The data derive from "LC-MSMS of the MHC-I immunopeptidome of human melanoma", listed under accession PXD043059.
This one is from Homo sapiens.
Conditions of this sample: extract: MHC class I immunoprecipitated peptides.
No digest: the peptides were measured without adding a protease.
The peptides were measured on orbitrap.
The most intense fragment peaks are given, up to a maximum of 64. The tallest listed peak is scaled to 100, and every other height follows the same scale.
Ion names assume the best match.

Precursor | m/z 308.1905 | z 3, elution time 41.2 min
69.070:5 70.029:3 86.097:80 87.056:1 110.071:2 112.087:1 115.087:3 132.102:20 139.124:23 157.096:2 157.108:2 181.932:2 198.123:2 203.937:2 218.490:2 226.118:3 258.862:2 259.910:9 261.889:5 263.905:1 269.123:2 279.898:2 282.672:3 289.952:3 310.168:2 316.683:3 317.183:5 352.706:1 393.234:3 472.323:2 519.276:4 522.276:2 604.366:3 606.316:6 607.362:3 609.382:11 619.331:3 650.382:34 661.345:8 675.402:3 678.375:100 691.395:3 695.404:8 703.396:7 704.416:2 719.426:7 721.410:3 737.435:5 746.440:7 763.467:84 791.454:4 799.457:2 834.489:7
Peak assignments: 86.10 = L/I immonium, 87.06 = N immonium, 112.09 = R-NH3 immonium, 132.10 = y1, 269.12 = internal PGN, 282.67 = b5^2+, 393.23 = b3-NH3, 522.28 = internal PRPGN, 650.38 = a6, 661.35 = b6-NH3, 678.38 = b6, 763.47 = a7, 791.45 = b7
Shortlist: {"RPRPGNIL": 0.85}
Modifications: none
Elemental formula: C40H71N15O10
Calculated monoisotopic mass: 921.5508 Da
Precursor mass error: -1.3 ppm
Cleavages seen: 3 of 7
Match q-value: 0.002
From protein: Short transient receptor potential channel 4-associated protein (TRPC4AP, Q8TEL6)
Protein positions: 31-38
Observed mass: 921.550 Da